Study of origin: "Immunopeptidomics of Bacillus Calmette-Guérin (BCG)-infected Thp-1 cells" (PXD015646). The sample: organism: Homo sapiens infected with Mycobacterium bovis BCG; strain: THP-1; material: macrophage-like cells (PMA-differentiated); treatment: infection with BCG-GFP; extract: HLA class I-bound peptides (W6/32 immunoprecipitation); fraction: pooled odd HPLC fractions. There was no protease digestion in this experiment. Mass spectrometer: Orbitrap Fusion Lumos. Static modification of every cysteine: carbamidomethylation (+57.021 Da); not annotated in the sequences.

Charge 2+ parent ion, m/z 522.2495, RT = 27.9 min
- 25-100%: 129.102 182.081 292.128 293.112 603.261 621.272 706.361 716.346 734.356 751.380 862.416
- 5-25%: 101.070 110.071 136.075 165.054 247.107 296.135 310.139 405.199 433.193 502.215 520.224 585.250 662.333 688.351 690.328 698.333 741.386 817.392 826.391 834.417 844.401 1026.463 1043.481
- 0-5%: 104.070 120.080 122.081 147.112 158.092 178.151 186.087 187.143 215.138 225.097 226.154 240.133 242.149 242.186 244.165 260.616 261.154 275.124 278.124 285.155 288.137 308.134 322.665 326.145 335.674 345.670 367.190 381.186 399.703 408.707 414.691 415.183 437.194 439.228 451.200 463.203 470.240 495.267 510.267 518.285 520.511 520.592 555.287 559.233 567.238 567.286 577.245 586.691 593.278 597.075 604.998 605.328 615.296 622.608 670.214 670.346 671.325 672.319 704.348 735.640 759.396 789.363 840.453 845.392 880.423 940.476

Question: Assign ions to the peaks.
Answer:
* 182.081 = y_1 +Y
* 310.139 = y_2 +Q
* 296.135 = b_3 +TGH
* 433.193 = b_4 +H
* 520.224 = b_5 +S
* 260.616 = b_5 2+
* 621.272 = b_6 +T
* 734.356 = b_7 +I
* 862.416 = b_8 +Q
* 292.128 = y_2-H2O
* 293.112 = y_2-NH3
* 278.124 = b_3-H2O
* 415.183 = b_4-H2O
* 502.215 = b_5-H2O
* 603.261 = b_6-H2O
* 716.346 = b_7-H2O
* 844.401 = b_8-H2O
* 845.392 = b_8-NH3
* 405.199 = a_4
* 593.278 = a_6
* 706.361 = a_7
* 834.417 = a_8
* 1043.481 = p
* 187.143 = TI-CO internal
* 215.138 = TI internal
* 225.097 = HS internal
* 242.149 = IQ internal
* 275.124 = HH internal
* 308.134 = HST-H2O internal
* 326.145 = HST internal
* 439.228 = HSTI internal
* 463.203 = HHST internal
* 101.070 = imm. Q
* 110.071 = imm. H
* 136.075 = imm. Y

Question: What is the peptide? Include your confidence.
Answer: TGHHSTIQY
Reliability: 99%
Competing matches: none